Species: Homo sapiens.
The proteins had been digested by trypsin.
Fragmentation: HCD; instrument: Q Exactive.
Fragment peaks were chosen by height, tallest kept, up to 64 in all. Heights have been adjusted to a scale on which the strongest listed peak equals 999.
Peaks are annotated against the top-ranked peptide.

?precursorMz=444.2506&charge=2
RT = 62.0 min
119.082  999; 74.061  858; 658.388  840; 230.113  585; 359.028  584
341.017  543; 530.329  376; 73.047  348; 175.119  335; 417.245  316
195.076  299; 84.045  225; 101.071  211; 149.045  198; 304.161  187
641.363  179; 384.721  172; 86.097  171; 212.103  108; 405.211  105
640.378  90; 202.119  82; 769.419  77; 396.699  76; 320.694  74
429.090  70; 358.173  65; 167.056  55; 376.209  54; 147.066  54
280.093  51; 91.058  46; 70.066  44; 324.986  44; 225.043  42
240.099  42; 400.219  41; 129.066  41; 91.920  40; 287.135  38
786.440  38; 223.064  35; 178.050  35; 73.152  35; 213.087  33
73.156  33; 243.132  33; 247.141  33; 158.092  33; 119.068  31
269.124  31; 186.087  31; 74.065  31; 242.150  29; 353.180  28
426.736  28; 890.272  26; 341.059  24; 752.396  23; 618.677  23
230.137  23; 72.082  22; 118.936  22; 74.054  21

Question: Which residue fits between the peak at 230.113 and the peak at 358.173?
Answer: The spacing of 128.060 matches glutamine (Q), whose residue mass is 128.059.

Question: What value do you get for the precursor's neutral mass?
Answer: Applying (m/z − 1.00728) × 2 yields 886.487 Da.

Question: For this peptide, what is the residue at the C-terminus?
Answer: Arginine, i.e. R.

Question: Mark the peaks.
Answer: 74.06 -> a1+, 84.05 -> imm(E-H2O), 86.10 -> imm(L/I), 101.07 -> imm(Q), 158.09 -> y1-NH3+, 175.12 -> y1+, 202.12 -> a2+, 212.10 -> b2-H2O+, 213.09 -> b2-NH3+, 230.11 -> b2+, 242.15 -> QL internal, 243.13 -> LE internal, 287.14 -> y2-NH3+, 304.16 -> y2+, 320.69 -> y5-H2O++, 358.17 -> b3+, 384.72 -> y6-H2O++, 400.22 -> y3-NH3+, 417.25 -> y3+, 530.33 -> y4+, 640.38 -> y5-H2O+, 641.36 -> y5-NH3+, 658.39 -> y5+, 769.42 -> y6-NH3+, 786.44 -> y6+

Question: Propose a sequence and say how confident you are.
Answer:
1. TQQLLER, 99%

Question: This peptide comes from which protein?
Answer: Large ribosomal subunit protein mL38 (MRPL38, Q96DV4), residues 100 to 106.

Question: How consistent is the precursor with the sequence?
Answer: The expected m/z is 444.2509, making the error -0.7 ppm.

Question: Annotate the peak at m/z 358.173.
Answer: Peak m/z 358.173 -> b3+: the first 3 residues (TQQ), charge 1+.

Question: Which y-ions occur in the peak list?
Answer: y1, y2, y3, y4, y5 and y6.